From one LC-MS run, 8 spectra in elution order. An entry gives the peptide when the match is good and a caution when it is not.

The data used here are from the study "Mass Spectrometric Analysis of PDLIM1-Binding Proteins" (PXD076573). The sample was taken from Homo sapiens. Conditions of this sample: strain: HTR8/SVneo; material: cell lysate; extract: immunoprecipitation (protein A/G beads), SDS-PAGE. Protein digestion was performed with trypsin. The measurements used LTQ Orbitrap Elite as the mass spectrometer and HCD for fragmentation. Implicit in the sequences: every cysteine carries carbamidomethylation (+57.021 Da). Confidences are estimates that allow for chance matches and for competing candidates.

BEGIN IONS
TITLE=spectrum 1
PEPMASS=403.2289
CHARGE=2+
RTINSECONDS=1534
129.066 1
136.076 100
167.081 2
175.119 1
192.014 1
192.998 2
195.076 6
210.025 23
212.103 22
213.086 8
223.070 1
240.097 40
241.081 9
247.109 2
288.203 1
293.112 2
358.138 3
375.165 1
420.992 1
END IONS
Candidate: no peptide assigned
Precursor neutral mass: 804.443 Da

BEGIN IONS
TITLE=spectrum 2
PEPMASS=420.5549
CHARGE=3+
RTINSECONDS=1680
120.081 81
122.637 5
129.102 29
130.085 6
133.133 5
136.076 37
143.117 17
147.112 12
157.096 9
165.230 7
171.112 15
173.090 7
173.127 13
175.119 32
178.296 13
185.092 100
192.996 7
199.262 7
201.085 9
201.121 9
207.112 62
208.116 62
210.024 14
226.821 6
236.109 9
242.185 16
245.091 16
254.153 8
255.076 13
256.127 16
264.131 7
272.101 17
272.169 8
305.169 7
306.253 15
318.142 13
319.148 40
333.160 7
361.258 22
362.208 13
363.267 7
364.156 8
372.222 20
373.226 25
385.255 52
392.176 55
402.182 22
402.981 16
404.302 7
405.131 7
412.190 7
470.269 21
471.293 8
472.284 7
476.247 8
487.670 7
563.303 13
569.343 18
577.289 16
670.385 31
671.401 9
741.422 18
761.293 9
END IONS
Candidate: no confident match
Precursor neutral mass: 1258.643 Da

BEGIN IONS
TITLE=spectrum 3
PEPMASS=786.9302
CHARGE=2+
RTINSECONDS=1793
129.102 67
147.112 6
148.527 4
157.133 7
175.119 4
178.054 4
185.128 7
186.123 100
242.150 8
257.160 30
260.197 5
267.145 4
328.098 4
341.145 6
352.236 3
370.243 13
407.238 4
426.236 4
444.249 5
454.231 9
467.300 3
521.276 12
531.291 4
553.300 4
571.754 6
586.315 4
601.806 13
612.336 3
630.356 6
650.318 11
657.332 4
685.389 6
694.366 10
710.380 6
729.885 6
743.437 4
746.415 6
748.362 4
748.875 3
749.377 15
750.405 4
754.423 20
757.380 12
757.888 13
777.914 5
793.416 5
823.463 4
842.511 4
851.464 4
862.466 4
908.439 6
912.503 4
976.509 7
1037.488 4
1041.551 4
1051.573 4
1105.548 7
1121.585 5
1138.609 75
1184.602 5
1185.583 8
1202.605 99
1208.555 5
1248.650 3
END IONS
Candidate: not identified
Precursor neutral mass: 1571.846 Da

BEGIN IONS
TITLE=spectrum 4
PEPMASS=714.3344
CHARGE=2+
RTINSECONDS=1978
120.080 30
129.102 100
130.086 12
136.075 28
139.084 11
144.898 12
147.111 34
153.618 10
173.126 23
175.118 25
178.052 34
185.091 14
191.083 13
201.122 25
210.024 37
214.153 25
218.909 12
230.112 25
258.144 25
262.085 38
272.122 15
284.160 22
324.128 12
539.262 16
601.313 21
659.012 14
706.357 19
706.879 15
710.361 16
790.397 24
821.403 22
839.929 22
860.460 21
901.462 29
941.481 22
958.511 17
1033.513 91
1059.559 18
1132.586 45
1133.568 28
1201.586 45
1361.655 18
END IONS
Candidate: no peptide assigned
Precursor neutral mass: 1426.654 Da

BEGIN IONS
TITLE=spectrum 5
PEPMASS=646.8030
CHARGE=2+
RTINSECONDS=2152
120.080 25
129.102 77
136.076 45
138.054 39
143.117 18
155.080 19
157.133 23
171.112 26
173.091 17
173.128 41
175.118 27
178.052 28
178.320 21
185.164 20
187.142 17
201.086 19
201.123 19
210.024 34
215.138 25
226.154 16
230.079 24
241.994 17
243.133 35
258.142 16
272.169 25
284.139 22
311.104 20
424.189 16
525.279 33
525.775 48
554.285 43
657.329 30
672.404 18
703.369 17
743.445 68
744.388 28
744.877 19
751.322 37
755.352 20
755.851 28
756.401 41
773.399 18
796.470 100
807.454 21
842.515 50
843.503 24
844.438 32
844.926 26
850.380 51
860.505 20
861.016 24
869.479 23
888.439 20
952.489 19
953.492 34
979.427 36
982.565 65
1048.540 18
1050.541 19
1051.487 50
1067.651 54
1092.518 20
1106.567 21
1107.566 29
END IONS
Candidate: EALEVDWSSEK
Match probability: 0.75
Precursor neutral mass: 1291.591 Da
Marked peaks: 129.102 y1-H2O, 173.091 a2, 201.086 b2, 258.142 y2-H2O, 751.322 y6, 850.380 y7, 979.427 y8, 1092.518 y9

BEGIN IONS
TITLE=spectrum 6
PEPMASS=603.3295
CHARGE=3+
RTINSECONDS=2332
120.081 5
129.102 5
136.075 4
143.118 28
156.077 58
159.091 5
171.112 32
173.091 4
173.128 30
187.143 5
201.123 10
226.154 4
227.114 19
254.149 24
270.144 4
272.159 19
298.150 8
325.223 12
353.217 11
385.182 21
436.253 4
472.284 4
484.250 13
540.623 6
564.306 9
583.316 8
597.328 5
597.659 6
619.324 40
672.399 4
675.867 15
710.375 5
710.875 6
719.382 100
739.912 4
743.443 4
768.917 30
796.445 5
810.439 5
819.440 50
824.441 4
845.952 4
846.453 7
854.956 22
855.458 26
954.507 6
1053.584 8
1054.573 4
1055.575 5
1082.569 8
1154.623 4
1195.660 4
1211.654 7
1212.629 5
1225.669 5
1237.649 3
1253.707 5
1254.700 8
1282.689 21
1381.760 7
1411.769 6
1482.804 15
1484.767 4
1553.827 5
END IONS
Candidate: none found
Precursor neutral mass: 1806.967 Da

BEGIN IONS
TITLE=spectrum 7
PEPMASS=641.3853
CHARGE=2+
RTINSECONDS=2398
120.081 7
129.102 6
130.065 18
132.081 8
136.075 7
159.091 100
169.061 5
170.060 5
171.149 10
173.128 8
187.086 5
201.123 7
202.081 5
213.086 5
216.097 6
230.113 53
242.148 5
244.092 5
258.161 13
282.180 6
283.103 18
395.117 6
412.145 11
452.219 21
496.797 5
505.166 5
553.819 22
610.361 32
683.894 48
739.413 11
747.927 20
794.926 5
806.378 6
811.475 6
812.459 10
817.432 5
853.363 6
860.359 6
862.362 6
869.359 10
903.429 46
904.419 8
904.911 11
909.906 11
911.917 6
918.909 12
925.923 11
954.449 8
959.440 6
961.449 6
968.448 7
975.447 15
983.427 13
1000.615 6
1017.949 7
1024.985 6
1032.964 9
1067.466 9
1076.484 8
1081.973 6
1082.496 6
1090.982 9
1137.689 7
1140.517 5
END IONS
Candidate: no confident match
Precursor neutral mass: 1280.756 Da

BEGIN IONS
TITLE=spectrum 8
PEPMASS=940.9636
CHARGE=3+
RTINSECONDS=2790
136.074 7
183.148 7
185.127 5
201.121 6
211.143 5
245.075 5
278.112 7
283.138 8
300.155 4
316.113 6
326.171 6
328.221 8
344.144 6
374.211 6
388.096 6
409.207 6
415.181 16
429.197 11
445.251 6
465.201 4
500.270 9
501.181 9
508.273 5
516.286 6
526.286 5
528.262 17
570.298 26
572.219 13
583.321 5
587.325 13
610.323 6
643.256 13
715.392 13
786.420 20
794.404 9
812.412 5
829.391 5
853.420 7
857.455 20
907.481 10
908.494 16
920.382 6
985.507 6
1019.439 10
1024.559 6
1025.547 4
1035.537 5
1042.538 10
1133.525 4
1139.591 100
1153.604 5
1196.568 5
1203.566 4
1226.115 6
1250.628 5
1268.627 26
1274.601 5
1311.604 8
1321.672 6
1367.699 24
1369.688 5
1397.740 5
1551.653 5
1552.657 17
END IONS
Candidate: unknown
Precursor neutral mass: 2819.869 Da